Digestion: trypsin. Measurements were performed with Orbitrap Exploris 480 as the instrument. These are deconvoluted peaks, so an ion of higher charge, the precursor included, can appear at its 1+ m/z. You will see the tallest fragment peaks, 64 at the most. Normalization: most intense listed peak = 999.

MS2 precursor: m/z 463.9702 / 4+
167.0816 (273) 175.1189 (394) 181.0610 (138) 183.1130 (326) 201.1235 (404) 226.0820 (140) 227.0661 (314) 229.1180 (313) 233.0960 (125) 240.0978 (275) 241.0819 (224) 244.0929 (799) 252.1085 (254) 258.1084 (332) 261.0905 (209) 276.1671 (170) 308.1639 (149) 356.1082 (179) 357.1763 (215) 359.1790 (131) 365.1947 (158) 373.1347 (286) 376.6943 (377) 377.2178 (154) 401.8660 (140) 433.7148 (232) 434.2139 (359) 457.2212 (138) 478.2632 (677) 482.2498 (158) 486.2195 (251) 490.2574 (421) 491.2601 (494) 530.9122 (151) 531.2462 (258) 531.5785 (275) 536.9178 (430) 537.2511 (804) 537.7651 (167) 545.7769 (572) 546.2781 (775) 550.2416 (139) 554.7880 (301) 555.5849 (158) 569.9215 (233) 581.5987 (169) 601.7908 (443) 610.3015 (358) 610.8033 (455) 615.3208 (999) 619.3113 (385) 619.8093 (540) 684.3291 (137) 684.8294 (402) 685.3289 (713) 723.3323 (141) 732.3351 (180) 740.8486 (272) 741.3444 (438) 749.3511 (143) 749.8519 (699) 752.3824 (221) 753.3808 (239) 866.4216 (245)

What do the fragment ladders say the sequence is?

With a charge of 4+, the precursor at m/z 463.9702 amounts to 1851.852 Da as a neutral molecule.

The y ladder begins at 19.018 (water plus a proton) and is read from the C-terminus:
y1 175.1189: +156.1011 = R
y2 276.1671: +101.0482 = T
y3 377.2178: +101.0507 = T
y4 478.2632: +101.0454 = T
y5 615.3208: +137.0576 = H
y6 752.3824: +137.0616 = H
y7 866.4216: +114.0392 = N
What remains between the final y ion and the whole peptide (MH+)? 986.44 = residues left unassigned

Reading the b ions from the N-terminus, with a proton (1.007) as the start:
b2 229.1180: +228.1107 = possibly D + L/I, or E + V, or M + P
b3 357.1763: +128.0583 = Q
b4 486.2195: +129.0432 = E

b 486.2195 plus y 866.4216 differs from the neutral mass plus two protons by 501.23 = residues left unassigned

Partial sequence: (228.1107 Da)QE(501.23 Da)NHHTTTR.

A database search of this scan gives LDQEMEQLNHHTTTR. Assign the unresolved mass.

228.1107: LD, 228.111 by calculation
501.23: MEQL, 501.226 by calculation
Peptide mass: 1851.853 Da (calculated).

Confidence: 0.99
Fragment ions: y1 = 175.1189, y2 = 276.1671, y3 = 377.2178, y4 = 478.2632, y5 = 615.3208, y5++ = 308.1639, y6 = 752.3824, y6++ = 376.6943, y7 = 866.4216, y7++ = 433.7148, y8++ = 490.2574, y11++ = 684.3291, b2 = 229.1180, b3 = 357.1763, b4 = 486.2195, y9-NH3++ = 545.7769, a2 = 201.1235, int. LNH = 365.1947, int. DQE = 373.1347, y9-NH3++ M+1 = 546.2781